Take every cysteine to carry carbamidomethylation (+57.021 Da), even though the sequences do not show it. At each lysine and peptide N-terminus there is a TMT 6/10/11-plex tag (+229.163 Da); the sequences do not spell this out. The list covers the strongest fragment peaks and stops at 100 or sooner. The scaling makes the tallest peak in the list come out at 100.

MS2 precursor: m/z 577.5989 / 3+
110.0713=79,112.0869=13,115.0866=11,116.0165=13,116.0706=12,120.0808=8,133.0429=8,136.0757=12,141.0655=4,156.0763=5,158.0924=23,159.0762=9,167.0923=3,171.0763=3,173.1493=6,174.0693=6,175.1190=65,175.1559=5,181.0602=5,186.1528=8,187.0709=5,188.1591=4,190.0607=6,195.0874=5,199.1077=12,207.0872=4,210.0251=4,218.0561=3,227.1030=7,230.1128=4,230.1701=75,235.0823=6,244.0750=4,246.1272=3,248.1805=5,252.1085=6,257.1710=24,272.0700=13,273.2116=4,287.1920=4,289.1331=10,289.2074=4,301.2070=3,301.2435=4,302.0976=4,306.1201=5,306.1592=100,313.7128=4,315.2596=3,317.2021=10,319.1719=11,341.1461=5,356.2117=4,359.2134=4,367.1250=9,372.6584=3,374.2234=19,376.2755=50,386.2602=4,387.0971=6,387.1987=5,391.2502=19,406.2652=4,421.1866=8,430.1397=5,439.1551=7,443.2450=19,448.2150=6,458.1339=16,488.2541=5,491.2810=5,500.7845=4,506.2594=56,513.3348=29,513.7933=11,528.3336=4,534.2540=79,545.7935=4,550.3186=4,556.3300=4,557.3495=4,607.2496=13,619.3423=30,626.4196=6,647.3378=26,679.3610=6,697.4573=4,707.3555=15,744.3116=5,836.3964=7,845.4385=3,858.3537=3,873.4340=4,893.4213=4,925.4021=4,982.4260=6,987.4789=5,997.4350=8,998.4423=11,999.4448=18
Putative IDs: {"SGCIPENHGEDMR": 0.99}
PTMs: only the fixed ones
Molecular formula: C66[13C]4H112N21[15N]O25S2
Monoisotopic mass: 1729.7715 Da
Explained intensity: 57%
Backbone bonds with an ion: 10 of 12
Protein's organism: Homo sapiens
Labelled peaks: 110.0713 Imm-H, 112.0869 Imm-R-NH3, 133.0429 Imm-C(cam), 158.0924 y1-NH3, 159.0762 GE-CO internal, 167.0923 HG-CO internal, 175.1190 y1, 187.0709 GE internal, 195.0874 HG internal, 199.1077 PE-CO internal, 227.1030 PE internal, 230.1701 whole tag, 252.1085 NH internal, 289.1331 y2-NH3, 289.2074 a1, 302.0976 GED internal, 306.1592 y2, 317.2021 b1, 341.1461 PEN internal, 356.2117 b2-H2O, 372.6584 y6++, 374.2234 b2, 421.1866 y3, 439.1551 HGED internal, 506.2594 a3, 534.2540 b3, 607.2496 y5, 619.3423 a4, 647.3378 b4, 744.3116 y6, 845.4385 a6, 858.3537 y7, 873.4340 b6, 987.4789 b7

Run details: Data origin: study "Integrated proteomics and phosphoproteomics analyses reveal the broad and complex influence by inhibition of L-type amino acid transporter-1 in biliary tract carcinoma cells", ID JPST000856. The sample was prepared from Homo sapiens. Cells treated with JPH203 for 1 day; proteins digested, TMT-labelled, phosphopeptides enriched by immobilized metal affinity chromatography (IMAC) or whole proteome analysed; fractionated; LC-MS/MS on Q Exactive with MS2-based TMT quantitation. The sample: strain: KKU-055; material: biliary tract cancer cells; extract: whole proteome. Proteolytic enzyme: trypsin. Data were collected on Q Exactive.